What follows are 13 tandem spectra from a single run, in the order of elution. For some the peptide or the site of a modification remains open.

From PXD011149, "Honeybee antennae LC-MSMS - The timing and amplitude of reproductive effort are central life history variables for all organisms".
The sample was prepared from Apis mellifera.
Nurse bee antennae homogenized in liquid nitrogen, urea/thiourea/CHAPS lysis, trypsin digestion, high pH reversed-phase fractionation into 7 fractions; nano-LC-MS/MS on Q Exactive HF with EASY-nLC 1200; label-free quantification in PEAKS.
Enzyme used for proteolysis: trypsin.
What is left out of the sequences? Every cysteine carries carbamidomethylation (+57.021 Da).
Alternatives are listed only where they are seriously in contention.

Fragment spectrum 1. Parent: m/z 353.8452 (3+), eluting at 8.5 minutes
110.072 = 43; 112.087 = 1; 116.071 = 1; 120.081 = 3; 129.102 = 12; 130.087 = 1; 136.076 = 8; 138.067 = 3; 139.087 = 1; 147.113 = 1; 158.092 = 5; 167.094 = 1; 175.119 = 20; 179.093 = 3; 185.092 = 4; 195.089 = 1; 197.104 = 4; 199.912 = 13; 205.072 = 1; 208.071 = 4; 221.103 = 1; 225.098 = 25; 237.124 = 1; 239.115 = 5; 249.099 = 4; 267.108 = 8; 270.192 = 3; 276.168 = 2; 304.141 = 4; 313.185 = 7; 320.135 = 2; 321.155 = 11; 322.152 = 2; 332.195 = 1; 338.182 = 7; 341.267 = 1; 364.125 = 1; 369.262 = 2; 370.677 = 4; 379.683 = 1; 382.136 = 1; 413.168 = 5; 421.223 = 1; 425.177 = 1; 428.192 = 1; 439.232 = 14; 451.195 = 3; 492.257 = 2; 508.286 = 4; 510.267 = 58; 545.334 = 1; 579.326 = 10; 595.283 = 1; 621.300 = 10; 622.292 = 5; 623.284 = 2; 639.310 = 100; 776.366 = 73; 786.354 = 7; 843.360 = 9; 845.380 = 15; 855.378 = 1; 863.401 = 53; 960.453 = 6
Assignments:
175.119 → y1
338.182 → y2
439.232 → y3
510.267 → y4
639.310 → y5
776.366 → y6
863.401 → y7
960.453 → y8
421.223 → b4
621.300 → b6
158.092 → y1-NH3
321.155 → y2-NH3
492.257 → y4-H2O
379.683 → y6-H2O^2+
185.092 → internal PS
197.104 → internal SH-CO
225.098 → internal SH
239.115 → internal HE-CO
249.099 → internal HE-H2O
267.108 → internal HE
304.141 → internal PSH-H2O
322.152 → internal PSH
425.177 → internal SHEA
451.195 → internal PSHE
110.072 → immonium H
112.087 → immonium R-NH3
136.076 → immonium Y
Plausible peptides:
1) VPSHEATYR, very high, 99%
Calculated monoisotopic mass: 1058.5145 Da

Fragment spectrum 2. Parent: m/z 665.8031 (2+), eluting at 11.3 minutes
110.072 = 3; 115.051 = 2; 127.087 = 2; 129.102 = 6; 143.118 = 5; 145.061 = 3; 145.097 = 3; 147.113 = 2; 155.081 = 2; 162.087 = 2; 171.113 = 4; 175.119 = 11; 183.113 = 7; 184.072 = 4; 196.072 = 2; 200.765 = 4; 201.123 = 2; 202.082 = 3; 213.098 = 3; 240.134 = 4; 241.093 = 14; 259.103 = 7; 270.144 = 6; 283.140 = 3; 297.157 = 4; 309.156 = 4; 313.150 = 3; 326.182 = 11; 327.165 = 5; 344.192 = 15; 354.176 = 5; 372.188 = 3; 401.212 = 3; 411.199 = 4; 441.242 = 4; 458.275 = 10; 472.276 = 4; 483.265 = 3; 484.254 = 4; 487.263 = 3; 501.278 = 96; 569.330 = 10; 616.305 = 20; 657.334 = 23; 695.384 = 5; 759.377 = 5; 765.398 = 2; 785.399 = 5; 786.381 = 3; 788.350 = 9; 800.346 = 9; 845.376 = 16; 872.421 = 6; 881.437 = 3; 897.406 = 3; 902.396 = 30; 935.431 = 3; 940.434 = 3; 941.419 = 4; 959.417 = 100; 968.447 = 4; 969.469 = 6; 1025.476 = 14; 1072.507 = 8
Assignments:
175.119 → y1
501.278 → y5
616.305 → y6
788.350 → y8
845.376 → y9
902.396 → y10
959.417 → y11
1072.507 → y12
115.051 → b2
202.082 → b3
259.103 → b4
372.188 → b5
483.265 → y5-H2O
484.254 → y5-NH3
184.072 → b3-H2O
241.093 → b4-H2O
354.176 → b5-H2O
411.199 → b6-H2O
344.192 → a5
143.118 → internal GL-CO
145.061 → internal GS
171.113 → internal GL
327.165 → internal PTGA
Plausible peptides:
1) GGSGLGGGGDDPTGAR, very high, 99%
Calculated monoisotopic mass: 1329.5909 Da

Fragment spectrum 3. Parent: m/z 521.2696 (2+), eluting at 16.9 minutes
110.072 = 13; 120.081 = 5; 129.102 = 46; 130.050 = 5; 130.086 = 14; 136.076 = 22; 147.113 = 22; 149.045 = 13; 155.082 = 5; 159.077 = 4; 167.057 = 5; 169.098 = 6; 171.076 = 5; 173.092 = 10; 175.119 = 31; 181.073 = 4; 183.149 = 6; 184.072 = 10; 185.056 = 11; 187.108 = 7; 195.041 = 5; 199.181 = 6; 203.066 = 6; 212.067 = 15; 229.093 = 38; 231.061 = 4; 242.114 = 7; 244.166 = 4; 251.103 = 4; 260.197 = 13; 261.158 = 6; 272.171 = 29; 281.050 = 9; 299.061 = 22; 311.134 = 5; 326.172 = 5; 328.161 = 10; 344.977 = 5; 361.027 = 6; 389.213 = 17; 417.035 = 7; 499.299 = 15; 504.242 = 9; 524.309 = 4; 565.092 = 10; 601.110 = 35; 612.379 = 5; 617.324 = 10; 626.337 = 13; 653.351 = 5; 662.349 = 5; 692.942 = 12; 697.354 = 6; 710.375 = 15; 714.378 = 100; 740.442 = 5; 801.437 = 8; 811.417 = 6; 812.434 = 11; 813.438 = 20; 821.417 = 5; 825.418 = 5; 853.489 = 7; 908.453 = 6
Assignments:
175.119 → y1
389.213 → y3
504.242 → y4
617.324 → y5
714.378 → y6
813.438 → y7
229.093 → b2
328.161 → b3
697.354 → y6-NH3
212.067 → b2-NH3
311.134 → b3-NH3
326.172 → internal PID
Plausible peptides:
1) NNVPIDVDR, very high, 99%
Calculated monoisotopic mass: 1040.5251 Da
Probable co-eluting peptide: DDTGEYTLK/2 at m/z 521.24, with y1 147.113, b2 231.061, y2 260.197, y4 524.309, y5 653.351, y6 710.375, y7 811.417

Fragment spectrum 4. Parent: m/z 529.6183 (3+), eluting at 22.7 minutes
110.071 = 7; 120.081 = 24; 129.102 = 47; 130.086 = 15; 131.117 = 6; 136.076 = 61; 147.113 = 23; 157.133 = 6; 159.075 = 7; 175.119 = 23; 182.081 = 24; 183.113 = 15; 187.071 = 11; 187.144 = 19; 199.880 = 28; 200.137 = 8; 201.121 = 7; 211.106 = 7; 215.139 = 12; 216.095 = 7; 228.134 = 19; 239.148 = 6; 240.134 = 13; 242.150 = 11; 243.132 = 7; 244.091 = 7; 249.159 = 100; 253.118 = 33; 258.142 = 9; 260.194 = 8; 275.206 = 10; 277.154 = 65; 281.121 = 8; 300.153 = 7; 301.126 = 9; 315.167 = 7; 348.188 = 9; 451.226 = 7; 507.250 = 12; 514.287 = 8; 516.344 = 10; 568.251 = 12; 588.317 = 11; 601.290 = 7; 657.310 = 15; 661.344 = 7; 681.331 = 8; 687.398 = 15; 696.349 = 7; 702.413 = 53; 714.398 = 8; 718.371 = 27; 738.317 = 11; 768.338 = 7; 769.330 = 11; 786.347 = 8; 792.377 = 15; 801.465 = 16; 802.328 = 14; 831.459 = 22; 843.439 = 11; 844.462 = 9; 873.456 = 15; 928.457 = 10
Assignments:
147.113 → y1
275.206 → y2
516.344 → y4
702.413 → y6
187.071 → b2
315.167 → b3
657.310 → b6
129.102 → y1-H2O
130.086 → y1-NH3
768.338 → b7-H2O
769.330 → b7-NH3
159.075 → a2
Plausible peptides:
1) ADKVNEEVGELQKK, very high, 99%
Calculated monoisotopic mass: 1585.8312 Da

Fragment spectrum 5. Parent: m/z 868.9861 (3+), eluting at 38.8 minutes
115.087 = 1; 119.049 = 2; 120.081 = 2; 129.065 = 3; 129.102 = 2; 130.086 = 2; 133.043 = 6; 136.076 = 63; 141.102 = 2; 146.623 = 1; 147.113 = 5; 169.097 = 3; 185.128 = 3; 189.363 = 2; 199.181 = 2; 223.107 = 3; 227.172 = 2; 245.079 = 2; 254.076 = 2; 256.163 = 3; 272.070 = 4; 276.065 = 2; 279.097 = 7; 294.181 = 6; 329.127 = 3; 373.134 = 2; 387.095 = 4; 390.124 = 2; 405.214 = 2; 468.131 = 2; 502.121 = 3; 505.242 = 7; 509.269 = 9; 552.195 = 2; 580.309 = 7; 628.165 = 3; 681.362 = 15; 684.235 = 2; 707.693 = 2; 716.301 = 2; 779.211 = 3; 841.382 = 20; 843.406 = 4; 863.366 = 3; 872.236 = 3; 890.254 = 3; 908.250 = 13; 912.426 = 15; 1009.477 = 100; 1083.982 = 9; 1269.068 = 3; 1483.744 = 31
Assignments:
147.113 → y1
294.181 → y2
509.269 → y4
580.309 → y5
681.362 → y6
841.382 → y7
912.426 → y8
1009.477 → y9
505.242 → y9^2+
779.211 → b7
908.250 → b8
129.102 → y1-H2O
130.086 → y1-NH3
405.214 → y3-NH3
272.070 → b2-H2O
387.095 → b3-H2O
502.121 → b4-H2O
890.254 → b8-H2O
141.102 → internal PA-CO
169.097 → internal PA
245.079 → internal DE
276.065 → internal CD
279.097 → internal YD
329.127 → internal PAC
120.081 → immonium F
133.043 → immonium C(cam)
136.076 → immonium Y
Plausible peptides:
1) ECDDGSDEYDCSYPACTASQFK, high, 90%
Calculated monoisotopic mass: 2603.9363 Da

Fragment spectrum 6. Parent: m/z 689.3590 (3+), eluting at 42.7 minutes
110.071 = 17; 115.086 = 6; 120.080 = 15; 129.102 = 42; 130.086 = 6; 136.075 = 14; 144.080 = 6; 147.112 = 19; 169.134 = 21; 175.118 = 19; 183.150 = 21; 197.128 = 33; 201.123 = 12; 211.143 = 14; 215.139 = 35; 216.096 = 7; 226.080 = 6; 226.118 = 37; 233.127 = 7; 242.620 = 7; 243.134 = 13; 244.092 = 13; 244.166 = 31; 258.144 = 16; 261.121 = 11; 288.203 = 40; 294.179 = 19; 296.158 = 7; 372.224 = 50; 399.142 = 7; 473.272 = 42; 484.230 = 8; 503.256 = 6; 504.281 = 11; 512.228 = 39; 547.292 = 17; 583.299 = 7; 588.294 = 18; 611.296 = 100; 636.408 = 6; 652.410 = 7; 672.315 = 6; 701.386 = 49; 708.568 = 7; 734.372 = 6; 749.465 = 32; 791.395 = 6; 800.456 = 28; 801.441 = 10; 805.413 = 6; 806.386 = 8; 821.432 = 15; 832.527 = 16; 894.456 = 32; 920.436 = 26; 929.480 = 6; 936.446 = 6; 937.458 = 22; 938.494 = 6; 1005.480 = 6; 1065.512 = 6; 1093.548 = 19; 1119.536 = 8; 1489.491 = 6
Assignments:
147.112 → y1
372.224 → y3
473.272 → y4
588.294 → y5
701.386 → y6
800.456 → y7
929.480 → y8
399.142 → b3
512.228 → b4
611.296 → b5
821.432 → b7
129.102 → y1-H2O
130.086 → y1-NH3
258.144 → y2-NH3
503.256 → b9-H2O^2+
484.230 → a4
583.299 → a5
110.071 → immonium H
Plausible peptides:
1) HM(+15.99)NIVPLTTNEVIDTPQK, very high, 98%
Calculated monoisotopic mass: 2065.0514 Da

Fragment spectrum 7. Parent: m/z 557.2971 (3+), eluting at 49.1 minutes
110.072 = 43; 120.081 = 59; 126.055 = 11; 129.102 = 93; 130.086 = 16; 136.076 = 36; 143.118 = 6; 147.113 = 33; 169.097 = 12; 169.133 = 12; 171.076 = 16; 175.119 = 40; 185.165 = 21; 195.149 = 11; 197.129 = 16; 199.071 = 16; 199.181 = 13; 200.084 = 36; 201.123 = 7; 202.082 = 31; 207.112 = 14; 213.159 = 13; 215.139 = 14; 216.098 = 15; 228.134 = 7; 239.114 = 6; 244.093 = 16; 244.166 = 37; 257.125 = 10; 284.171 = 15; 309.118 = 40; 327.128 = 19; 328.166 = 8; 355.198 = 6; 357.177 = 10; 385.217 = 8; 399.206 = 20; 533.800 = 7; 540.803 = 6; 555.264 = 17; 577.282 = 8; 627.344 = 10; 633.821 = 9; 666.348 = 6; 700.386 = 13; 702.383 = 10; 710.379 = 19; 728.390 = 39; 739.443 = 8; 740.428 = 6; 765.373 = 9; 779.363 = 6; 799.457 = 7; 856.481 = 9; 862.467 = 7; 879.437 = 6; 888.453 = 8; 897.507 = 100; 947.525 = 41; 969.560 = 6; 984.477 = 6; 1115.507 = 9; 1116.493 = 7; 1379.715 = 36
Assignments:
147.113 → y1
284.171 → y2
385.217 → y3
627.344 → y5
728.390 → y6
856.481 → y7
969.560 → y8
129.102 → y1-H2O
130.086 → y1-NH3
710.379 → y6-H2O
540.803 → y9-H2O^2+
199.071 → b2-H2O
327.128 → b3-H2O
110.072 → immonium H
Plausible peptides:
1) ESQLNELKTELTHK, very high, 99%
Calculated monoisotopic mass: 1668.8683 Da

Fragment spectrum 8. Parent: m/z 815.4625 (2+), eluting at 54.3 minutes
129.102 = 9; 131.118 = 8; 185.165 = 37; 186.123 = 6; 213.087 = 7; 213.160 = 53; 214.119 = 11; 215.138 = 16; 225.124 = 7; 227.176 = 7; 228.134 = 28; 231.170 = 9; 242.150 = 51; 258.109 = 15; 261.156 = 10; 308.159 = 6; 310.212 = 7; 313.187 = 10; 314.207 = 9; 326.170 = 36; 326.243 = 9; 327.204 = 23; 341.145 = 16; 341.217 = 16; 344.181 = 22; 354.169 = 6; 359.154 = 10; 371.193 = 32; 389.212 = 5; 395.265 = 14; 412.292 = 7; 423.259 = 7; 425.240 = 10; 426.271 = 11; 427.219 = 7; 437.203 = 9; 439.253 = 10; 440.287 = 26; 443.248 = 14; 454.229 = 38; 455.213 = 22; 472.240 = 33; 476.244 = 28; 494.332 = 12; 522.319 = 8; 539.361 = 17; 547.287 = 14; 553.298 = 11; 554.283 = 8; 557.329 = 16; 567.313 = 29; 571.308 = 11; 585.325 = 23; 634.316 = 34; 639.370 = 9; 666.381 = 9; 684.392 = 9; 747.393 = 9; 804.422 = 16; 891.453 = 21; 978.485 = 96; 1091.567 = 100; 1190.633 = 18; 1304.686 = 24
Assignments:
261.156 → y2
389.212 → y3
476.244 → y4
547.287 → y5
634.316 → y6
747.393 → y7
804.422 → y8
891.453 → y9
978.485 → y10
1091.567 → y11
1190.633 → y12
1304.686 → y13
213.160 → b2
326.243 → b3
440.287 → b4
539.361 → b5
129.102 → y1-H2O
423.259 → b4-NH3
185.165 → a2
412.292 → a4
186.123 → internal NV-CO
214.119 → internal NV
227.176 → internal LL
228.134 → internal LN
327.204 → internal LNV
341.217 → internal LLN
Plausible peptides:
1) VLLNVISSGISASQNK, very high, 99%
Calculated monoisotopic mass: 1628.9097 Da

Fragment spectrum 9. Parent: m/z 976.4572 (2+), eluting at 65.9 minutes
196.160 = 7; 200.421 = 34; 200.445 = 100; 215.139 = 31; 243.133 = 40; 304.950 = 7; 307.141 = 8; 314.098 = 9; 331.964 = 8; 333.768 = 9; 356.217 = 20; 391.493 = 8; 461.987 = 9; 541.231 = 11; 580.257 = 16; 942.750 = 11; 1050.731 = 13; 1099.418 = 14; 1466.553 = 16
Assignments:
307.141 → y2
580.257 → y4
243.133 → b2
356.217 → b3
1466.553 → y12-NH3
215.139 → a2
Plausible peptides:
1) ELLIQSDEDSLECLCK, high, 90%
Calculated monoisotopic mass: 1950.8914 Da

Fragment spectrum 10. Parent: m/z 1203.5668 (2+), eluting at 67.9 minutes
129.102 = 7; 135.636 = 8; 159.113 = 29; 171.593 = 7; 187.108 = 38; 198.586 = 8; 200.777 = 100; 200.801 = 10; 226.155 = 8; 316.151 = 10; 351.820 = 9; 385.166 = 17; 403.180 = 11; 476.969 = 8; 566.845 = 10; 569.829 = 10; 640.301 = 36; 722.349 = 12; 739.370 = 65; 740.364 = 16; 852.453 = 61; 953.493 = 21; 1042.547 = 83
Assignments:
1042.547 → y10
187.108 → b2
316.151 → b3
403.180 → b4
385.166 → b4-H2O
159.113 → a2
640.301 → internal PKNQGD
Plausible peptides:
1) SVESVEDFDNEIPKNQGDVLTA, low, 60%

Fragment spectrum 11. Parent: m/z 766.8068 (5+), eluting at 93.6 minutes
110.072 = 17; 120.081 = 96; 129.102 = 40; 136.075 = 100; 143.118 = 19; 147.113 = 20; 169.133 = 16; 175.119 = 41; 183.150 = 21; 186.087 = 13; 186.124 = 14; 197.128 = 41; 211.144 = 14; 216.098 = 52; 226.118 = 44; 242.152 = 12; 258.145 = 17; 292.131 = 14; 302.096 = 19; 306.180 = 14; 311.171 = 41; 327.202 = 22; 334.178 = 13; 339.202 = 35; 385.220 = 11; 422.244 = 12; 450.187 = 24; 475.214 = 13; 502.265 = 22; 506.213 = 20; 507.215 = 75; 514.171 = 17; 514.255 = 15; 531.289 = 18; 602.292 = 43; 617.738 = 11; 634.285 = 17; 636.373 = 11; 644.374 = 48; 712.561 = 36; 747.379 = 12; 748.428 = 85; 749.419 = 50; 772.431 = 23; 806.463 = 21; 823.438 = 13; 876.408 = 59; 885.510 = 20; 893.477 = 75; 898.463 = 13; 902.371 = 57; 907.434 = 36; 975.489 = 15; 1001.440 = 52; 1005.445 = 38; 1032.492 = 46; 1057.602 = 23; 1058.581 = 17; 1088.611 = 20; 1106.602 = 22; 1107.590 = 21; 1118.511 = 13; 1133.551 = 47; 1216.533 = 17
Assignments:
147.113 → y1
531.289 → y4
644.374 → y5
772.431 → y6
885.510 → y7
1057.602 → y9
636.373 → y11^2+
475.214 → b5
1005.445 → b10
129.102 → y1-H2O
258.145 → y2-NH3
385.220 → y3-H2O
514.255 → y4-NH3
748.428 → y13-NH3^2+
292.131 → internal AGY
311.171 → internal PVN
339.202 → internal PQL
502.265 → internal PIYQ
602.292 → internal PVNAGY
136.075 → immonium Y
Plausible peptides:
1) TASSQLSQSDIPVNAGYPIYQPQLTLTALQIQQQK, high, 90%
Calculated monoisotopic mass: 3828.9898 Da

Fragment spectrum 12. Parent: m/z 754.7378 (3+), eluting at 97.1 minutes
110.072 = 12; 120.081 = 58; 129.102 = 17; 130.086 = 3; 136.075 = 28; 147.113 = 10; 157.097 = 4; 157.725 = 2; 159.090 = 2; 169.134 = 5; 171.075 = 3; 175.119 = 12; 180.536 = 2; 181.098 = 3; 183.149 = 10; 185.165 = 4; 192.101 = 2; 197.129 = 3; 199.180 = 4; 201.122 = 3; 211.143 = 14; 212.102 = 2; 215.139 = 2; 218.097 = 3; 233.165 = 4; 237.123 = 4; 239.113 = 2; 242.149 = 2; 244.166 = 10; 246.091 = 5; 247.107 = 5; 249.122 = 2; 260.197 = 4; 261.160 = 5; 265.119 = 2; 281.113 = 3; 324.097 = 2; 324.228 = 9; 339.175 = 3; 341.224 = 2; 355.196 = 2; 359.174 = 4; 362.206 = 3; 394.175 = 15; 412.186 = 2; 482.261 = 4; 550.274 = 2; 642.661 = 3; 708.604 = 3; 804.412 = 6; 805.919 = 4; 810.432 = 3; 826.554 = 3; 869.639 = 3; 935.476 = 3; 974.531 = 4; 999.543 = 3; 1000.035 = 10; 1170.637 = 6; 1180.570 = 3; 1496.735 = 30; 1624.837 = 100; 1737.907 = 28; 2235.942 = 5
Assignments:
147.113 → y1
810.432 → y7
1170.637 → y10
1624.837 → y14
1737.907 → y15
999.543 → y17^2+
265.119 → b2
412.186 → b3
129.102 → y1-H2O
130.086 → y1-NH3
355.196 → y3-H2O
804.412 → y14-NH3^2+
247.107 → b2-H2O
394.175 → b3-H2O
237.123 → a2
169.134 → internal PV-CO
183.149 → internal IP-CO
197.129 → internal PV
211.143 → internal IP
233.165 → internal FL-CO
249.122 → internal TF
261.160 → internal FL
324.228 → internal LIP
362.206 → internal TFL
120.081 → immonium F
136.075 → immonium Y
Plausible peptides:
1) YTFLIPVEEGFRPSPRPEK, high, 90%
Calculated monoisotopic mass: 2261.1845 Da

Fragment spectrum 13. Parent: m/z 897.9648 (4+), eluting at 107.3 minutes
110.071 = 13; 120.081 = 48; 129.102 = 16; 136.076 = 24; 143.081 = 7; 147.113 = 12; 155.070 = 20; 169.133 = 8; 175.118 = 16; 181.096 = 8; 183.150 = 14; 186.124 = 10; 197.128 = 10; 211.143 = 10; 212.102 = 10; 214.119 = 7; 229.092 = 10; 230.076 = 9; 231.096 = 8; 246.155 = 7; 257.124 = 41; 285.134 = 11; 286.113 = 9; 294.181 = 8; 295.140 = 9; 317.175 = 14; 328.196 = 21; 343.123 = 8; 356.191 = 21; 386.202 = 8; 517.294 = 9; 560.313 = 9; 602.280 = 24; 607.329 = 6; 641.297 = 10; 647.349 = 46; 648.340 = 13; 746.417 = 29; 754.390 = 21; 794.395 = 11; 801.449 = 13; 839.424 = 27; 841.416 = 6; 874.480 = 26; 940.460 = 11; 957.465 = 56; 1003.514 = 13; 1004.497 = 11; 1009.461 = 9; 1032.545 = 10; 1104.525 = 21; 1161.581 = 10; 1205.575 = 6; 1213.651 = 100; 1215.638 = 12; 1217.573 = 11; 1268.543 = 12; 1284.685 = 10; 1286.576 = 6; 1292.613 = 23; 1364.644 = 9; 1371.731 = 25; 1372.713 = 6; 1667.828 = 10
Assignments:
175.118 → y1
246.155 → y2
560.313 → y5
647.349 → y6
746.417 → y7
874.480 → y8
1003.514 → y9
1213.651 → y11
607.329 → y11^2+
1284.685 → y12
1371.731 → y13
143.081 → b2
257.124 → b3
356.191 → b4
957.465 → b9
1217.573 → b11
1364.644 → b12
328.196 → a4
169.133 → internal VP-CO
183.150 → internal PL-CO
186.124 → internal NV-CO
197.128 → internal VP
211.143 → internal PL
212.102 → internal NP
214.119 → internal NV
386.202 → internal NSIA
602.280 → internal PVEFE
120.081 → immonium F
136.076 → immonium Y
Plausible peptides:
1) AANVPVEFEPYFLSEVNPTLSAPLEQVSNSIAR, very high, 99%
Calculated monoisotopic mass: 3587.8148 Da